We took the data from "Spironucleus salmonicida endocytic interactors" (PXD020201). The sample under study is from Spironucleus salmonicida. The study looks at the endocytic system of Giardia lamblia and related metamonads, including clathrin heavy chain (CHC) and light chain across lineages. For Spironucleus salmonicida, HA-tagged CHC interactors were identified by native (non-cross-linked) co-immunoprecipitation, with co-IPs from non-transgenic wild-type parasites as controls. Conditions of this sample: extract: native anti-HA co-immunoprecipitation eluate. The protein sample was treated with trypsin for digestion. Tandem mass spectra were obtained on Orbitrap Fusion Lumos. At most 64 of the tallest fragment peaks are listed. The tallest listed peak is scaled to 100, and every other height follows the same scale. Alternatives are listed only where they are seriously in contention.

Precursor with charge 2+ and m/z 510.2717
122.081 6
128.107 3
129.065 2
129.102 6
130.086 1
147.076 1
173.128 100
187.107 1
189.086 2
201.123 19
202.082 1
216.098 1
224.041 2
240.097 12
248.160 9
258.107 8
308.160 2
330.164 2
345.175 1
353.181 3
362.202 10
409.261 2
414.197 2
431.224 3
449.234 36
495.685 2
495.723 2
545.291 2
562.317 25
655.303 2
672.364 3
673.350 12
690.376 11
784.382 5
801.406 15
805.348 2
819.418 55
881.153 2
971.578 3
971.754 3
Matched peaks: 129.10 y1-H2O, 130.09 y1-NH3, 173.13 a2, 201.12 b2, 202.08 internal SN, 216.10 internal NT, 240.10 internal EQ-H2O, 248.16 y2, 258.11 internal EQ, 330.16 b3, 345.18 y3-NH3, 362.20 y3, 431.22 y4-H2O, 449.23 y4, 545.29 y5-NH3, 562.32 y5, 672.36 y6-H2O, 673.35 y6-NH3, 690.38 y6, 801.41 y7-H2O, 819.42 y7
Peptide call: SIEQLSNTK - 0.99
Modified residues: none
Molecular formula: C42H74N12O17
Calculated monoisotopic mass: 1018.5295 Da
Mass error: -0.6 ppm
Bond coverage: 6 of 8
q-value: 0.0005
Protein: Heat shock protein 70 (SS50377_16516, V6LGV5)